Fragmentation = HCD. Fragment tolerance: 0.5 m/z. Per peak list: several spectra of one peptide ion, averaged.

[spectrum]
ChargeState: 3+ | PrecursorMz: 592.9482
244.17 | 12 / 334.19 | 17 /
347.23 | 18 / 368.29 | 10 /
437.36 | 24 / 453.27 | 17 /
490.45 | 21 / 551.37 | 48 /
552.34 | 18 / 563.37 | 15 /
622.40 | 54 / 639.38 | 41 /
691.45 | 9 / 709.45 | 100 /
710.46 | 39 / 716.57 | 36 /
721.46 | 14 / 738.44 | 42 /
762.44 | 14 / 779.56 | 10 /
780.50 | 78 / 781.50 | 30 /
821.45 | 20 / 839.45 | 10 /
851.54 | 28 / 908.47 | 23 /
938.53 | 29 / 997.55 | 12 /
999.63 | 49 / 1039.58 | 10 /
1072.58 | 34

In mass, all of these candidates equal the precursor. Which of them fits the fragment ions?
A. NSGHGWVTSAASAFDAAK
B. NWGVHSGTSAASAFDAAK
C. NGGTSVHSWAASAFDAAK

Choice A (NSGHGWVTSAASAFDAAK). Count the b and y ions that match: 13 for A, 11 for B and 6 for C.

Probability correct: 99%
Fragment annotation:
a4	368.29
b5	453.27
b10-H2O++	490.45
y5	551.37
y5 isotope	552.34
y6	622.40
b6	639.38
y14++ or y7-H2O	691.45
y7	709.45
y7 isotope	710.46
b7-NH3	721.46
b7	738.44
y8-H2O	762.44
y16-H2O++	779.56
y8	780.50
y8 isotope	781.50
b8-H2O	821.45
b8	839.45
y9	851.54
b9-H2O	908.47
y10	938.53
b10	997.55
y11	1039.58